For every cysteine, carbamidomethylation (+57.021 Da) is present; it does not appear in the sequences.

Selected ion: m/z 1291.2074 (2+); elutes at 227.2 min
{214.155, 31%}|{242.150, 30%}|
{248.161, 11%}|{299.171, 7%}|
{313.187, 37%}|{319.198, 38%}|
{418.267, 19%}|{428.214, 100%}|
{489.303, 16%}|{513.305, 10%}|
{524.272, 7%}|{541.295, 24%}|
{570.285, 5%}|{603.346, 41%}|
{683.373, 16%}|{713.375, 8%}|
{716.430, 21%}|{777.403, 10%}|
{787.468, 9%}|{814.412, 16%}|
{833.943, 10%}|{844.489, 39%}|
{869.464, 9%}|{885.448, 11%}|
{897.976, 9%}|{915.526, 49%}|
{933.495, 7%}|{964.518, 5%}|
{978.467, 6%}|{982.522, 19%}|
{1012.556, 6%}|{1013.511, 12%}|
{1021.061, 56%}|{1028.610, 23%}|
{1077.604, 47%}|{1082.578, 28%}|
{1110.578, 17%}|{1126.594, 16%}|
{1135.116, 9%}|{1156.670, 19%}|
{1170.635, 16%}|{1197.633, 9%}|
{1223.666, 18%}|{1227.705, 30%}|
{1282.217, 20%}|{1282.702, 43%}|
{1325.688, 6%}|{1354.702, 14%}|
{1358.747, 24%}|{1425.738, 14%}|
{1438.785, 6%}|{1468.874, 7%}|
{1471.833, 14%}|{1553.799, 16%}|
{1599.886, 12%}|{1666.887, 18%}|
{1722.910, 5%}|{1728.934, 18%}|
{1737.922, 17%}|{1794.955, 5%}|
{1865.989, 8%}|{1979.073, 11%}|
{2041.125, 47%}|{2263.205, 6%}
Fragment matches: no assignments
Ranked matches: unassigned
Observed mass: 2580.400 Da

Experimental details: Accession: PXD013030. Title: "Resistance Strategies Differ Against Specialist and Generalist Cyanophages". Digested with trypsin. The instrument in this experiment was Q Exactive; ions were fragmented by HCD.